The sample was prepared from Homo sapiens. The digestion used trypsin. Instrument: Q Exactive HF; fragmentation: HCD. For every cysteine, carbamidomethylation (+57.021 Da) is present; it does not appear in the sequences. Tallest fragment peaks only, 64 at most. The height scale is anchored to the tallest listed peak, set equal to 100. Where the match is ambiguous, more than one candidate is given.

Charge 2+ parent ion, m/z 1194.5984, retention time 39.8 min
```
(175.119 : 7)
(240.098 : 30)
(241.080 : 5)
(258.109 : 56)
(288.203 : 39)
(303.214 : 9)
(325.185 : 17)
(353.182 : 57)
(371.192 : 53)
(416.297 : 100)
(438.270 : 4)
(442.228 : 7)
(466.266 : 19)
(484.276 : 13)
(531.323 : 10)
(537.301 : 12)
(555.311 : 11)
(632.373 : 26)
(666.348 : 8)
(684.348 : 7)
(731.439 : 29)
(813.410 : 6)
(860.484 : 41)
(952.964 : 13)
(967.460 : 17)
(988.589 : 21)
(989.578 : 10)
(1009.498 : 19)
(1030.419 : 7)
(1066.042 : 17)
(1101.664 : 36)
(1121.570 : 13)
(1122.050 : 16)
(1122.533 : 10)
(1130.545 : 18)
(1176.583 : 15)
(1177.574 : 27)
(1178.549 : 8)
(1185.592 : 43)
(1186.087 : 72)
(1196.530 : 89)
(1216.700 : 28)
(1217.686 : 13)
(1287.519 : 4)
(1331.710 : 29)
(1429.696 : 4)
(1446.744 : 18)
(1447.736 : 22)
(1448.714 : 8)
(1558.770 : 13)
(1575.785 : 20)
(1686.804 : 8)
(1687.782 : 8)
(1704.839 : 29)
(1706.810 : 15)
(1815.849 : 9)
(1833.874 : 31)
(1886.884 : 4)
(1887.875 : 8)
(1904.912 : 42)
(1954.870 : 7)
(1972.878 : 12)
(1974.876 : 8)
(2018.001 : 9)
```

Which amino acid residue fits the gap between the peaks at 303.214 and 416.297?
A gap of 113.083 fits leucine or isoleucine (L/I), residue mass 113.084.

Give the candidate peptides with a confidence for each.
EQLLAEEEDDDLKEVTDLRK
Probability: 0.99

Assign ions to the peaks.
m/z 240.098: b2-H2O
m/z 241.080: b2-NH3
m/z 258.109: b2
m/z 303.214: y2
m/z 353.182: b3-H2O
m/z 371.192: b3
m/z 416.297: y3
m/z 466.266: b4-H2O
m/z 484.276: b4
m/z 531.323: y4
m/z 537.301: b5-H2O
m/z 555.311: b5
m/z 632.373: y5
m/z 666.348: b6-H2O
m/z 684.348: b6
m/z 731.439: y6
m/z 813.410: b7
m/z 860.484: y7
m/z 952.964: y16++
m/z 988.589: y8
m/z 1009.498: y17++
m/z 1066.042: y18++
m/z 1101.664: y9
m/z 1121.570: y19-NH3++
m/z 1185.592: precursor-H2O++
m/z 1186.087: precursor-NH3++
m/z 1216.700: y10
m/z 1287.519: b11
m/z 1331.710: y11
m/z 1446.744: y12
m/z 1447.736: y12 13C
m/z 1558.770: y13-NH3
m/z 1575.785: y13
m/z 1686.804: y14-H2O
m/z 1687.782: y14-NH3
m/z 1704.839: y14
m/z 1815.849: y15-H2O
m/z 1833.874: y15
m/z 1886.884: y16-H2O
m/z 1887.875: y16-NH3
m/z 1904.912: y16
m/z 1954.870: b17-H2O
m/z 1972.878: b17
m/z 2018.001: y17